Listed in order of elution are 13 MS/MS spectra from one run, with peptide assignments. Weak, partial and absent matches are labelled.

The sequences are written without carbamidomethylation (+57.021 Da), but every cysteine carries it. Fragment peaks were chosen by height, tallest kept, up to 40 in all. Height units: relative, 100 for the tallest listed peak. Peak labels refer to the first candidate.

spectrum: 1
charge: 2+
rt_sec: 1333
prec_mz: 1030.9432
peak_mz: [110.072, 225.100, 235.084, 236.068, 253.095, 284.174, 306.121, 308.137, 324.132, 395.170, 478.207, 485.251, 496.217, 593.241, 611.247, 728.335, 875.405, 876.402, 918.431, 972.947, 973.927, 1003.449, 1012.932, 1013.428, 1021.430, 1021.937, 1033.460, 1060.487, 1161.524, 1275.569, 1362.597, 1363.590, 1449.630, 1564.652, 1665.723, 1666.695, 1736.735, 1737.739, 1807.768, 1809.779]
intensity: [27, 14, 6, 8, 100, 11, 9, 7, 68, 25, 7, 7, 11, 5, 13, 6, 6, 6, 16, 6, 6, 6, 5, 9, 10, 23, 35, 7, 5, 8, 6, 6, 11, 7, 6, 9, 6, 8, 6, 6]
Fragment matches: [(284.174, "y2 +HK"), (485.251, "y4 +SN"), (728.335, "y6 +NE"), (875.405, "y7 +F"), (1003.449, "y8 +Q"), (1060.487, "y9 +G"), (1161.524, "y10 +T"), (1275.569, "y11 +N"), (1362.597, "y12 +S"), (1449.630, "y13 +S"), (1564.652, "y14 +D"), (1665.723, "y15 +T"), (1736.735, "y16 +A"), (1807.768, "y17 +A"), (253.095, "b2 +DH"), (324.132, "b3 +A"), (395.170, "b4 +A"), (496.217, "b5 +T"), (611.247, "b6 +D"), (593.241, "b12++"), (235.084, "b2-H2O"), (306.121, "b3-H2O"), (478.207, "b5-H2O"), (225.100, "a2"), (1021.430, "precursor-H2O++"), (1021.937, "precursor-NH3++"), (110.072, "immonium H"), (876.402, "y7 13C"), (1363.590, "y12 13C"), (1737.739, "y16 13C")]
Best match: DHAATDSSNTGQFNESNHK isolated at M+1
Conf.: 0.99
Mods: none
Molecular formula: C82H122N28O35
Calculated monoisotopic mass: 2058.8627 Da

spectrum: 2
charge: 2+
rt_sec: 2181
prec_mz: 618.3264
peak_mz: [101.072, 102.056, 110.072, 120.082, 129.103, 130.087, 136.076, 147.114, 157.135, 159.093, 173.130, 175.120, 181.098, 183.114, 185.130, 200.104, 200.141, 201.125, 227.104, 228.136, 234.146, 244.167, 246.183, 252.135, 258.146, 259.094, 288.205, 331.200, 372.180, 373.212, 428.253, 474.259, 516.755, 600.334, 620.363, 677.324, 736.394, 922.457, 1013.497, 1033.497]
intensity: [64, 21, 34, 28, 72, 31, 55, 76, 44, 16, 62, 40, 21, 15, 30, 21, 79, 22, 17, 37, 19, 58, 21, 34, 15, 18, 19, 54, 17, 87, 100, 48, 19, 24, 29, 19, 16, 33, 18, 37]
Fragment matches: [(147.114, "y1 +K"), (373.212, "y3 +PE"), (474.259, "y4 +T"), (736.394, "y6 +YV"), (922.457, "y8 +GE"), (185.130, "b2 +LA"), (129.103, "y1-H2O"), (130.087, "y1-NH3"), (258.146, "y2-H2O"), (1033.497, "y9-NH3"), (516.755, "y9-H2O++"), (157.135, "a2"), (101.072, "immonium Q"), (102.056, "immonium E"), (136.076, "immonium Y")]
Best match: LAQGEYVTPEK isolated at M+1
Conf.: 0.99
Mods: none
Molecular formula: C55H87N13O19
Calculated monoisotopic mass: 1233.6241 Da

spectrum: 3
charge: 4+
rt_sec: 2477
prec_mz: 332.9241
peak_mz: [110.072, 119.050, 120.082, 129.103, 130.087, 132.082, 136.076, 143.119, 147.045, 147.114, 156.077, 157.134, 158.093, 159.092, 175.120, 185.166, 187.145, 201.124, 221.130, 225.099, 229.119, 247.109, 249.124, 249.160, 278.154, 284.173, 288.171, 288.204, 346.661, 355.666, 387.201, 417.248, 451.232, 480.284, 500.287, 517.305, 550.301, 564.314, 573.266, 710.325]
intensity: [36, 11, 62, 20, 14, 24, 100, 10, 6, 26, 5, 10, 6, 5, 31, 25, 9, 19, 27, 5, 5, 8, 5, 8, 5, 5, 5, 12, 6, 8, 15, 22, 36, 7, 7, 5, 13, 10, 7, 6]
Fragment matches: [(147.114, "y1 +K"), (284.173, "y2 +H"), (573.266, "y5 +SDS"), (710.325, "y6 +H"), (355.666, "y6++"), (129.103, "y1-H2O"), (130.087, "y1-NH3"), (346.661, "y6-H2O++"), (249.160, "a2"), (110.072, "immonium H"), (136.076, "immonium Y")]
Best match: LYDIIHSDSHK isolated at M+1
Conf.: 0.80

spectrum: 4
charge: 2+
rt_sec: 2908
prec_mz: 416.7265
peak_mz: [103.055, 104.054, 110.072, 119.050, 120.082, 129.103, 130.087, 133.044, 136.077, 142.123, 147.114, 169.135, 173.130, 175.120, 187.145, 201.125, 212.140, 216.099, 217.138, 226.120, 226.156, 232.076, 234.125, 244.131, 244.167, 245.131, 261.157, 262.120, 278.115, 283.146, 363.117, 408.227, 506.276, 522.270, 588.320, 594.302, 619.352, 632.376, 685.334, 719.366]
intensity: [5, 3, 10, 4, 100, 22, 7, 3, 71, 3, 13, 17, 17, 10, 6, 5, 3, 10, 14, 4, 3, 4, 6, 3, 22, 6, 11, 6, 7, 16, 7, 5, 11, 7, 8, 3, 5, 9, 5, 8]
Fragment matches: [(147.114, "y1 +K"), (244.167, "y2 +P"), (588.320, "y5 +ACL"), (719.366, "y6 +M"), (245.131, "b2 +IM"), (129.103, "y1-H2O"), (130.087, "y1-NH3"), (226.156, "y2-H2O"), (217.138, "a2"), (104.054, "immonium M"), (133.044, "immonium C(cam)")]
Best match: IMACLPK
Conf.: 0.95
Mods: only the fixed ones
Molecular formula: C36H65N9O9S2
Calculated monoisotopic mass: 831.4347 Da
Termini: one end was not made by the enzyme

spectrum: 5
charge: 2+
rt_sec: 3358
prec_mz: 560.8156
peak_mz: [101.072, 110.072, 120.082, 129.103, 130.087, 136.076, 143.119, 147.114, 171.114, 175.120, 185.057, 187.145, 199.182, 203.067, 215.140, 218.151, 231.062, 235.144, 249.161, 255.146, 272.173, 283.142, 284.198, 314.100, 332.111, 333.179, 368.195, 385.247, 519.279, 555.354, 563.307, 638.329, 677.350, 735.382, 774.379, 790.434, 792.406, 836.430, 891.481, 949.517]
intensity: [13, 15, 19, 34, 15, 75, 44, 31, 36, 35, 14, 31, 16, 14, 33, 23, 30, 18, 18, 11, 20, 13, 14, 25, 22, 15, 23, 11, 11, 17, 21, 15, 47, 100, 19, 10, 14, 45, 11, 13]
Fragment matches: [(175.120, "y1 +R"), (638.329, "y5"), (735.382, "y6 +P"), (368.195, "y6++"), (836.430, "y7 +T"), (949.517, "y8 +I"), (171.114, "b2 +GL"), (284.198, "b3 +I"), (385.247, "b4 +T"), (143.119, "a2"), (187.145, "internal IT-CO"), (215.140, "internal IT"), (101.072, "immonium Q"), (136.076, "immonium Y")]
Best match: GLITPTQAYR isolated at M+1
Conf.: 0.99
Mods: none
Molecular formula: C50H82N14O15
Calculated monoisotopic mass: 1118.6084 Da

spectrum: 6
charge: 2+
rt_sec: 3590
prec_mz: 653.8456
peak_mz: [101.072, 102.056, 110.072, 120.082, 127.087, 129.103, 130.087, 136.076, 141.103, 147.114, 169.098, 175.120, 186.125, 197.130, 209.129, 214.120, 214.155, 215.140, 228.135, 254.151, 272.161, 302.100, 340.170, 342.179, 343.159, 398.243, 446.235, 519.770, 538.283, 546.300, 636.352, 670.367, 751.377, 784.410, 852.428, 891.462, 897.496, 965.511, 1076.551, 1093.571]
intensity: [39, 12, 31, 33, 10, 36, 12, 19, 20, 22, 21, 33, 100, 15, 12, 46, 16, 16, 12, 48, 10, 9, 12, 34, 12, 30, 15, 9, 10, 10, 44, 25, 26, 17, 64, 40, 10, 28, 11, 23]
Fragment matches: [(175.120, "y1 +R"), (636.352, "y5"), (751.377, "y6 +N[Deamidated]"), (852.428, "y7 +T"), (965.511, "y8 +I"), (1093.571, "y9 +Q"), (214.120, "b2 +NV"), (342.179, "b3 +Q"), (1076.551, "y9-NH3"), (538.283, "y9-H2O++"), (186.125, "a2"), (197.130, "internal IT-H2O"), (215.140, "internal IT"), (228.135, "internal VQ"), (101.072, "immonium Q"), (136.076, "immonium Y")]
Best match: NVQITN[Deamidated]GQLYR
Conf.: 0.99
Mods: deamidation on N6
Molecular formula: C56H91N17O19
Calculated monoisotopic mass: 1305.6677 Da

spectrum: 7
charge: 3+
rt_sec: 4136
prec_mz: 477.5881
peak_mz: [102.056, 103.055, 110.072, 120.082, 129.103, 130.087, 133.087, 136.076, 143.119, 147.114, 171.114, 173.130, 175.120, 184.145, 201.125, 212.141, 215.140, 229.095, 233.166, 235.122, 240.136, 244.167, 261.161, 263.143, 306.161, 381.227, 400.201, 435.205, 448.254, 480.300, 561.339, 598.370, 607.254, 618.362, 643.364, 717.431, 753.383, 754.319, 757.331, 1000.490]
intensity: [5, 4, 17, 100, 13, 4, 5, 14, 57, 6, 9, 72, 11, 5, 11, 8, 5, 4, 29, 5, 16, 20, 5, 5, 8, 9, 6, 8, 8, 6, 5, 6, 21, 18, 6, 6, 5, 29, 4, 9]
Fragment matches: [(147.114, "y1 +K"), (244.167, "y2 +P"), (381.227, "y3 +H"), (480.300, "y4 +V"), (643.364, "y5 +Y"), (1000.490, "y8 +NNE"), (171.114, "b2 +GL"), (129.103, "y1-H2O"), (130.087, "y1-NH3"), (143.119, "a2"), (229.095, "internal NN"), (233.166, "internal LF-CO"), (235.122, "internal HP"), (261.161, "internal LF"), (263.143, "internal YV"), (400.201, "internal YVH"), (102.056, "immonium E"), (110.072, "immonium H"), (120.082, "immonium F"), (136.076, "immonium Y")]
Best match: GLFINNEYVHPK
Conf.: 0.98
Mods: none
Molecular formula: C67H99N17O18
Calculated monoisotopic mass: 1429.7354 Da
Termini: one end was not made by the enzyme

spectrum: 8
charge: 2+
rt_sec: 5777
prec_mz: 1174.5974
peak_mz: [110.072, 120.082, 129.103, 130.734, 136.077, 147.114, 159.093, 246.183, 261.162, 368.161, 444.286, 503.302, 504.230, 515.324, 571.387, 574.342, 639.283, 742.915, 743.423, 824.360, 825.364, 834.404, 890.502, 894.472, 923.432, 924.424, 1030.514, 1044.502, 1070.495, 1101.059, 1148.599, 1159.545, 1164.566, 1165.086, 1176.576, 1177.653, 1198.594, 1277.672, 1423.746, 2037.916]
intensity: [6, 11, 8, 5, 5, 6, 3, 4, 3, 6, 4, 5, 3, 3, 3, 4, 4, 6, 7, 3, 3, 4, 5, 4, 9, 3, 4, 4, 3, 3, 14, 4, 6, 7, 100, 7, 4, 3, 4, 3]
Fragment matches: [(147.114, "y1 +K"), (503.302, "y4 +GWI"), (574.342, "y5 +A"), (1148.599, "y10"), (1423.746, "y12 +FK"), (639.283, "b5"), (824.360, "b7 +NA"), (923.432, "b8 +V"), (1070.495, "b9 +F"), (1198.594, "b10 +K"), (129.103, "y1-H2O"), (1165.086, "precursor-NH3++"), (504.230, "internal PGWY"), (110.072, "immonium H"), (120.082, "immonium F"), (136.077, "immonium Y"), (159.093, "immonium W"), (825.364, "b7 13C")]
Best match: EKDEHNAVFKPGWYAAGWIK isolated at M+2
Conf.: 0.90
Mods: none
Molecular formula: C111H156N28O29
Calculated monoisotopic mass: 2345.1593 Da

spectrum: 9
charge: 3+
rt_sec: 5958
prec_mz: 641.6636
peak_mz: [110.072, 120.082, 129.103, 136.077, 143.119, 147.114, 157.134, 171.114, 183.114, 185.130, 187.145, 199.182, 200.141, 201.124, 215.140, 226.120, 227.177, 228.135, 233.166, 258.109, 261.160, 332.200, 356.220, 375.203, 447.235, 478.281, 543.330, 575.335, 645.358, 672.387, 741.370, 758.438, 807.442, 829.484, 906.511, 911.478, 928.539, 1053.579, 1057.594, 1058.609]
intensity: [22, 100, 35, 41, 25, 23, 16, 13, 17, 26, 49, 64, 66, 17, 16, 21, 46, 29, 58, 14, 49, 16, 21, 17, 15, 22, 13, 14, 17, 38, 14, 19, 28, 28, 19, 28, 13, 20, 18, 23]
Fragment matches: -
Best match: not identified

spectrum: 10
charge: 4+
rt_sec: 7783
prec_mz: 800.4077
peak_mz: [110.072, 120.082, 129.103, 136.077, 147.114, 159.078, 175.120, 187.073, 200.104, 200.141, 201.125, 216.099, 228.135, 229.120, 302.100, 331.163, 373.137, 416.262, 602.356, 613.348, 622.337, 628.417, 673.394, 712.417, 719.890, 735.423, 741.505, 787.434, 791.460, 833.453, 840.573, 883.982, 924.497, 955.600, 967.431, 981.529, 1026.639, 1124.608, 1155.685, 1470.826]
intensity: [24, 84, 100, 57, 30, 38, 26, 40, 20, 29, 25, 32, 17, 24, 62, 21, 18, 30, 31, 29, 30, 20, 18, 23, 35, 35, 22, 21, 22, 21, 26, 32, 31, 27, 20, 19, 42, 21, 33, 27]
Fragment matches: [(147.114, "y1 +K"), (602.356, "y6"), (673.394, "y7 +A"), (787.434, "y8 +N"), (924.497, "y9 +H"), (1124.608, "y11 +SI"), (719.890, "y14++ +SNL"), (833.453, "y16++ +NI"), (883.982, "y17++ +T"), (187.073, "b2 +DA"), (302.100, "b3 +D"), (373.137, "b4 +A"), (129.103, "y1-H2O"), (201.125, "y4-NH3++"), (159.078, "a2"), (200.141, "internal NI-CO"), (216.099, "internal TN"), (228.135, "internal NI"), (229.120, "internal N[Deamidated]L"), (110.072, "immonium H"), (120.082, "immonium F")]
Best match: DADAPIKDEFTN[Deamidated]LTNISNLSIHNAPSGTLK isolated at M+1
Conf.: 0.80
Other candidates: DADAPIKDEFTNLTNISNLSIHNAPSGTLK isolated at M+2 (confidence 0.10)

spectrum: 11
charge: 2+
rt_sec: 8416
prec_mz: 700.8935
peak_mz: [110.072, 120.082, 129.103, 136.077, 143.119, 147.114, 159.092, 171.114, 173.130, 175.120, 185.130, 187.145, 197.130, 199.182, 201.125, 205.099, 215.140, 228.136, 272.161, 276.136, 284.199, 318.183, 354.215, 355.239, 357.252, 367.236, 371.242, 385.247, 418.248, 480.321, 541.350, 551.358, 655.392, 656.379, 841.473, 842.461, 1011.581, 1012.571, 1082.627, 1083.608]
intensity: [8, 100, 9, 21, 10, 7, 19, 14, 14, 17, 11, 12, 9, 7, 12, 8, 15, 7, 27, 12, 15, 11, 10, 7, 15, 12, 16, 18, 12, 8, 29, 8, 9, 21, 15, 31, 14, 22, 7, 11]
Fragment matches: [(175.120, "y1 +R"), (371.242, "y3 +PV"), (541.350, "y5 +GL"), (656.379, "y6 +N[Deamidated]"), (842.461, "y7 +W"), (1012.571, "y9 +GL"), (1083.608, "y10 +A"), (171.114, "b2 +IG"), (318.183, "b3 +F"), (354.215, "y3-NH3"), (143.119, "a2"), (197.130, "internal PV"), (205.099, "internal GF"), (276.136, "internal GFA"), (367.236, "internal GLPV"), (120.082, "immonium F"), (159.092, "immonium W")]
Best match: IGFAGLWN[Deamidated]GLPVR
Conf.: 0.95
Mods: deamidation on N8
Molecular formula: C67H101N17O16
Calculated monoisotopic mass: 1399.7612 Da

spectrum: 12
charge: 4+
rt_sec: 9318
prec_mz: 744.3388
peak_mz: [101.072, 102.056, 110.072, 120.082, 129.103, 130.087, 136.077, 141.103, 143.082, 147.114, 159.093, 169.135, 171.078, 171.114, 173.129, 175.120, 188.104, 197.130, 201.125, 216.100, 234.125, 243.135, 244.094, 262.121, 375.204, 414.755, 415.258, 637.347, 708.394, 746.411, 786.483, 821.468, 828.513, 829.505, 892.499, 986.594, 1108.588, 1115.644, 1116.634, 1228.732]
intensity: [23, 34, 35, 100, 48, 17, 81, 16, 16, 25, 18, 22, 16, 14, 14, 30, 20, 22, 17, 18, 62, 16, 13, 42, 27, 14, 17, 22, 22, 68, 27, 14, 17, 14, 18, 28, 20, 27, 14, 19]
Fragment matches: [(175.120, "y1 +R"), (637.347, "y4 +YLW"), (708.394, "y5 +A"), (821.468, "y6 +L"), (892.499, "y7 +A"), (1108.588, "y9 +TD"), (216.100, "b2 +NT"), (188.104, "a2"), (102.056, "immonium E"), (110.072, "immonium H"), (120.082, "immonium F"), (136.077, "immonium Y"), (159.093, "immonium W")]
Best match: NTEEDDEEDIKFDHFTDALAYLWR isolated at M+2
Conf.: 0.85
Mods: none
Molecular formula: C132H186N32O47
Calculated monoisotopic mass: 2971.3148 Da

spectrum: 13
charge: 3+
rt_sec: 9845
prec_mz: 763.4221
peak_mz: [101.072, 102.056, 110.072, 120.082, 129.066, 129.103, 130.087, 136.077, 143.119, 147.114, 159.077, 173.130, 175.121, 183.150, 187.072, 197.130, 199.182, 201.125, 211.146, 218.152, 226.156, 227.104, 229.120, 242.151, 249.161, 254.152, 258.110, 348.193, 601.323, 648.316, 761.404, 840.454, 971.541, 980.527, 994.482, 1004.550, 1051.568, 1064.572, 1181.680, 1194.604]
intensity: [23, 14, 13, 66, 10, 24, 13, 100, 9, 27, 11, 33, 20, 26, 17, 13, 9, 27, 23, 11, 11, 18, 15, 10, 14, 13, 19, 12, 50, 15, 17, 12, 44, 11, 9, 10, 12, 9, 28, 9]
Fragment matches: [(175.121, "y1 +R"), (648.316, "y5"), (761.404, "y6 +I"), (971.541, "y8 +PL"), (1181.680, "y10 +PL"), (348.193, "b3 +LYA"), (249.161, "a2"), (101.072, "immonium Q"), (102.056, "immonium E"), (120.082, "immonium F"), (136.077, "immonium Y")]
Best match: LYAGNFAQQLPLPLIVEMNR isolated at M+1
Conf.: 0.75
Other candidates: LYAGN[Deamidated]FAQQLPLPLIVEMNR (confidence 0.10)

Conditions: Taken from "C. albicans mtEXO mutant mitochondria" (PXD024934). Source species: Candida albicans. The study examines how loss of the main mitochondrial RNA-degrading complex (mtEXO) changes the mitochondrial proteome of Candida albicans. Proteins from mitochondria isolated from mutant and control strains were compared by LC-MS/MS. Sample details: material: isolated mitochondria; extract: FASP trypsin digest. Enzyme used for proteolysis: trypsin. Which instrument and fragmentation? LTQ Orbitrap Elite and HCD.